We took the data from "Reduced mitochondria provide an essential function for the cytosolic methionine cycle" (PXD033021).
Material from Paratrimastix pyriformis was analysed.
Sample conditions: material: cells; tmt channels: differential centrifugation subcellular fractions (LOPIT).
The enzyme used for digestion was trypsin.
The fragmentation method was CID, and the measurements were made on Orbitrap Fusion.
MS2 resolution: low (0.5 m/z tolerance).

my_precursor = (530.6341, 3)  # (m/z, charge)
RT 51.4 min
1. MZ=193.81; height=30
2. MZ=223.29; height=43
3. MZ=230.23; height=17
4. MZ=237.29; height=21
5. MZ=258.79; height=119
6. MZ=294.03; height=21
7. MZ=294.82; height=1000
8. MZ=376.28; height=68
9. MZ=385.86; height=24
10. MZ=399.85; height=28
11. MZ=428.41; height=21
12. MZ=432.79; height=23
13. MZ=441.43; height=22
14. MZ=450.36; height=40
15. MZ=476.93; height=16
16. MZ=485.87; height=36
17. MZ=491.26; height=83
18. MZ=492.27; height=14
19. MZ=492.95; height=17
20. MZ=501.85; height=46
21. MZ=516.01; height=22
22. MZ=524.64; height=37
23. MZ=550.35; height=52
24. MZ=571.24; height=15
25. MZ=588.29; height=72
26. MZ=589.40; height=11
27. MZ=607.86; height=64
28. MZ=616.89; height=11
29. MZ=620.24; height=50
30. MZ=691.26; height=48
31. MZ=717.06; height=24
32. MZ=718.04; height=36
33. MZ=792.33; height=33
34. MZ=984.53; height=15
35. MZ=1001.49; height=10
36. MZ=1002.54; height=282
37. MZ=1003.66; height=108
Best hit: [+229.1629]-RSDPLTAEDK[+229.1629] (0.99)
Calculated monoisotopic mass: 1588.8826 Da
Share of listed intensity explained: 79%
Bond coverage: 7 of 9
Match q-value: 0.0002
Protein: Actin binding protein (PAPYR_5280, A0ABQ8UHQ0)
Position in protein: 476-485
Measured neutral mass: 1588.880 Da
Order not fixed by the main ion series: S2-D3, P4-L5
Interpreted peaks:
y1	376.28
y2	491.26
y3	620.24
y4	691.26
y5	792.33
y7	1002.54
y7++	501.85
b1++	193.81
b3	588.29
b3++	294.82
b5++	399.85
b6++	450.36
b7++	485.87
b9++	607.86
prec-H2O+++	524.64
y2 13C	492.27
b3 13C	589.40
y7 13C	1003.66